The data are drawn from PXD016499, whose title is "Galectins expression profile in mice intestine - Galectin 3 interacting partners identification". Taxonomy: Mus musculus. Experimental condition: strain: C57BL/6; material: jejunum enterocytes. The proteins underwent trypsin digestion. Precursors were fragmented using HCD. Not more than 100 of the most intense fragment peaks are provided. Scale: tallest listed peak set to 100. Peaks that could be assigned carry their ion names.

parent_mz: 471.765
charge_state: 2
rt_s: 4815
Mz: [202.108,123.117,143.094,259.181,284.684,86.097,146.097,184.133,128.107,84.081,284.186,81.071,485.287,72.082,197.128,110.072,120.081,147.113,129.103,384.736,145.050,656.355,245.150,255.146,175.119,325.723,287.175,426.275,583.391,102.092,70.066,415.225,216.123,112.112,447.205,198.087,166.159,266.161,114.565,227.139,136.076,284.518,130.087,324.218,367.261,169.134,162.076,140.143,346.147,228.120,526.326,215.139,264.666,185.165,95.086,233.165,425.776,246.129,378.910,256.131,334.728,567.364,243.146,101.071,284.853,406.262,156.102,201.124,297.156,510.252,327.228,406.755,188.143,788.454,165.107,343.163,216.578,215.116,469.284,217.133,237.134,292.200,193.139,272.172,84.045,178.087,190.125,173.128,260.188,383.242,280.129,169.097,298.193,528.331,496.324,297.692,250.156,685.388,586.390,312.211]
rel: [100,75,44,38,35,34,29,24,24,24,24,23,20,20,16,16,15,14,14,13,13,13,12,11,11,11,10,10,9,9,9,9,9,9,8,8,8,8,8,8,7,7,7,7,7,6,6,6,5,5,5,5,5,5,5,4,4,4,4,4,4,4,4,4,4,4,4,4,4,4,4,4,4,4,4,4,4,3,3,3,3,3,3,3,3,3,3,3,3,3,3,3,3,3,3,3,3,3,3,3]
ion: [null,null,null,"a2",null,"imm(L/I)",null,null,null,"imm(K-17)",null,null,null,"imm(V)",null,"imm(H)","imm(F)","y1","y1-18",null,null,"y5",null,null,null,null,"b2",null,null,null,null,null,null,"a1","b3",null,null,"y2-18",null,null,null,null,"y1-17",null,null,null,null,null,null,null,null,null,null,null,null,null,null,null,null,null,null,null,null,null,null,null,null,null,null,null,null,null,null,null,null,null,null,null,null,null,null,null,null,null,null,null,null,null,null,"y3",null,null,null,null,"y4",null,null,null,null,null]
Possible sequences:
* [Delta:H(2)C(2)]-IFC[Carbamidomethyl]LVHK - 0.30